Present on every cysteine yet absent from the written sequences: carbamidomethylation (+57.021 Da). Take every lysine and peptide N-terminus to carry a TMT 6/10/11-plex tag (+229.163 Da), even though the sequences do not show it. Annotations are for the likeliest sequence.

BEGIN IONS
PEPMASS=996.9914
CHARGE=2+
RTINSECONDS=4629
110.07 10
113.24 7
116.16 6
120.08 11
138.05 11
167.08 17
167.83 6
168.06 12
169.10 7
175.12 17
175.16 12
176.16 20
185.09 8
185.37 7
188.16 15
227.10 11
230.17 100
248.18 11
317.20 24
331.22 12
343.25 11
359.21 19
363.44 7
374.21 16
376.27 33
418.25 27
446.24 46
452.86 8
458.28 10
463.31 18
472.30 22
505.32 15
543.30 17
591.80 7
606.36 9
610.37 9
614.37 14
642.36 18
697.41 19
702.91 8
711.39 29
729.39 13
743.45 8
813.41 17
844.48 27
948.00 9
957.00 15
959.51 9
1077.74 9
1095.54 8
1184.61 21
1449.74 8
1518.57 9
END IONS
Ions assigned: 120.08 imm F; 230.17 tag ion; 317.20 b1; 376.27 y1; 418.25 a2; 446.24 b2; 463.31 y2; 543.30 b3; 610.37 y3; 614.37 a4; 642.36 b4; 697.41 y4; 711.39 b5-H3PO4; 844.48 y5; 948.00 precursor-H3PO4^2; 959.51 y6; 1184.61 y8
Best candidate: SEPVS(ph)PQDFSFSK
ID confidence: 99%
PTMs: phosphorylation on S5
Elemental formula: C81[13C]8H136N17[15N]2O30P
Intensity explained: 52%
From protein: Nuclear receptor-interacting protein 1 (NRIP1, P48552)
Organism: Homo sapiens
Neutral mass: 1991.968 Da

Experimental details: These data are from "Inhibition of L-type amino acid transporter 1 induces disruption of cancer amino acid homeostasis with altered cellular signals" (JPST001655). Source organism: Homo sapiens. Proteolysis: trypsin. The spectra were recorded on Q Exactive.